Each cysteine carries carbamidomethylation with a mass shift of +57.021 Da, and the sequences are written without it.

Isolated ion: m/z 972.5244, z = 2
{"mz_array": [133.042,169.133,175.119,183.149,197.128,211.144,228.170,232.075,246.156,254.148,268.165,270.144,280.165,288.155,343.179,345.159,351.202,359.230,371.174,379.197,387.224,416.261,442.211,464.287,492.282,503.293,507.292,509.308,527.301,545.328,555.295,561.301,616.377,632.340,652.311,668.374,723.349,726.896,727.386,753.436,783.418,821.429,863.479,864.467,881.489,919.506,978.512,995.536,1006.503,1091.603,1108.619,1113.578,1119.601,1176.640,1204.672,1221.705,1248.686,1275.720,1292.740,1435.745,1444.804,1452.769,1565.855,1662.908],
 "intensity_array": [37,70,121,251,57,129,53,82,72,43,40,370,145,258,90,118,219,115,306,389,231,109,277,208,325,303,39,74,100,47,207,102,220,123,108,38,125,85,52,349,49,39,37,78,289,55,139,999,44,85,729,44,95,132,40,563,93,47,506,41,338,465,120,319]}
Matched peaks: y1 175.12 | y2 246.16 | y4 416.26 | y5 503.29 | y6 616.38 | y7 753.44 | y8 881.49 | y9 995.54 | y10 1108.62 | y11 1221.71 | y12 1292.74 | y13 1452.77 | y13++ 726.90 | y14 1565.86 | y15 1662.91 | b4 379.20 | b5 492.28 | b6 652.31 | b7 723.35 | y8-H2O 863.48 | y8-NH3 864.47 | y9-NH3 978.51 | y10-NH3 1091.60 | y11-NH3 1204.67 | y12-NH3 1275.72 | y13-NH3 1435.75 | a3 254.15 | a4 351.20 | a5 464.29 | int IP-CO 183.15 | int IP 211.14 | int CA 232.08 | int GIP 268.17 | int LCA 345.16 | int PLC 371.17 | int PLCA 442.21 | int PLCAL 555.30 | int PLCALI 668.37 | immonium C(cam) 133.04
Best match: (pyro)-QGIPLCALINQHLSGLAR
Confidence: 99%
Calculated mass: 1943.0411 Da
Cleavages seen: 14 of 17

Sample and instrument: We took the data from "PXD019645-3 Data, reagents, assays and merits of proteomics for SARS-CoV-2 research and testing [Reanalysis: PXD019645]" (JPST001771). The study provides deep proteomes of cell line models used in SARS-CoV-2 research (Calu-3, Caco-2, ACE2-transfected A549, Vero E6) and follows proteome changes upon SARS-CoV-2 infection of Vero E6 cells. It also builds spectral libraries for DIA and PRM assays of viral proteins. Sample details: material: cells. Digestion of the proteins employed trypsin. For these measurements the instrument was Orbitrap Fusion Lumos.